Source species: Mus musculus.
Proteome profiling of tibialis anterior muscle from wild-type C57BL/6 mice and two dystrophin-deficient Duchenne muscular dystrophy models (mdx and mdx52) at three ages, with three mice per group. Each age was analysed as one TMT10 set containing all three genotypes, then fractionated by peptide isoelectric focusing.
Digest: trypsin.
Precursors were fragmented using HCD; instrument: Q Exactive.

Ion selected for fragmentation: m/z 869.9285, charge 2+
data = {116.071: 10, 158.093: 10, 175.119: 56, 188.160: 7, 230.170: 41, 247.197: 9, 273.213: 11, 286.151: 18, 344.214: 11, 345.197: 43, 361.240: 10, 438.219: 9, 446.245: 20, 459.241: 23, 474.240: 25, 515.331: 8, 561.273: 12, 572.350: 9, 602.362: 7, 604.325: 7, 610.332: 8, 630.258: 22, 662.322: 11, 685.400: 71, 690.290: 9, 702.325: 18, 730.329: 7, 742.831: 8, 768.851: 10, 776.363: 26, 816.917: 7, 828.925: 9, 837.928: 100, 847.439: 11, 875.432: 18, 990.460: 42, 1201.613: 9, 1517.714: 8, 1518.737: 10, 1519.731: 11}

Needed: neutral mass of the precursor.
1737.842 Da, which is the difference m/z − 1.00728 multiplied by 2.

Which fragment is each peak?
175.119: y1 +R | 515.331: y4 +LVQ | 602.362: y5 +S | 345.197: b1 +(tmt)-D | 474.240: b2 +E | 561.273: b3 +S | 662.322: b4 +T | 776.363: b5 +N | 875.432: b6 +V | 990.460: b7 +D | 158.093: y1-NH3 | 286.151: y2-NH3 | 685.400: y6-CH4SO | 1201.613: y11-CH4SO | 446.245: a2 | 847.439: a6 | 837.928: precursor-CH4SO^2 | 230.170: cleaved tag

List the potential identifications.
(tmt)-DESTNVDM(ox)SLVQR (prob. 99%)

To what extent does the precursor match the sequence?
Expected m/z 869.9276; deviation +1.1 ppm.